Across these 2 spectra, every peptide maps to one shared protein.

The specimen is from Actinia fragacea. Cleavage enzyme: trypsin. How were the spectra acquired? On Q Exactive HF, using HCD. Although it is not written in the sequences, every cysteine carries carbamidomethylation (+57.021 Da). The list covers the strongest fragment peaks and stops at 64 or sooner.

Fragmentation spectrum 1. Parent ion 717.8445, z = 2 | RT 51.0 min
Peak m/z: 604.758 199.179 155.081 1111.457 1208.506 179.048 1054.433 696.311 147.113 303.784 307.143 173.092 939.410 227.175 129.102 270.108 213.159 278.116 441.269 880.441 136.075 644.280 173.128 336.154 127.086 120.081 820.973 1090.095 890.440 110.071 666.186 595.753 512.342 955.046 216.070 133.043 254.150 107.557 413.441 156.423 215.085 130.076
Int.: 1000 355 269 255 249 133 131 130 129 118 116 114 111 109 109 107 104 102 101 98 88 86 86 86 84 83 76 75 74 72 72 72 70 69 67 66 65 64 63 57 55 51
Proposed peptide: LIPGDGWNQFCK
Match confidence: near certain
Not ruled out: none close
Fragment annotation:
120.081: Imm-F
127.086: int(PG-CO)
129.102: y1-H2O
133.043: Imm-C(cam)
147.113: y1
155.081: int(PG)
199.179: a2
227.175: b2
270.108: int(PGD)
307.143: y2
595.753: y10-H2O++
604.758: y10++
696.311: y5
939.410: y7
1054.433: y8
1111.457: y9
1208.506: y10

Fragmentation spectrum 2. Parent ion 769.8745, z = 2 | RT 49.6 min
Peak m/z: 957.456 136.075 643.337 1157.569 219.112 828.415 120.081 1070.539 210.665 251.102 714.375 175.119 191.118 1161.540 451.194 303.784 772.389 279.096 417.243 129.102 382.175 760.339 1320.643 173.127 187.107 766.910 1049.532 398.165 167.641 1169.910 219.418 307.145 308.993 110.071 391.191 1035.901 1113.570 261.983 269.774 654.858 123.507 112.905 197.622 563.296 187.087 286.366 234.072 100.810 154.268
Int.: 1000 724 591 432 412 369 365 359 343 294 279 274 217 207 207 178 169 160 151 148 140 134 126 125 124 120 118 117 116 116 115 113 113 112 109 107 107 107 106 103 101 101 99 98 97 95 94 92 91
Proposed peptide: AFYSIENAPEIER
Match confidence: near certain
Not ruled out: none close
Fragment annotation:
120.081: Imm-F
136.075: Imm-Y
175.119: y1
191.118: a2
219.112: b2
251.102: int(YS)
382.175: b3
417.243: y3
451.194: b4-H2O
643.337: y5
714.375: y6
828.415: y7
957.456: y8
1070.539: y9
1157.569: y10
1320.643: y11

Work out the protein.
Peptidyl-glycine alpha-amidating monooxygenase B-like isoform X1 (LOC116290559, A0A6P8HEP5, Actinia tenebrosa).

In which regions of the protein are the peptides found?
AFYSIENAPEIER (268-280), LIPGDGWNQFCK (509-520).

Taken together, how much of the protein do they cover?
Of 696 residues, they cover 25 (4%).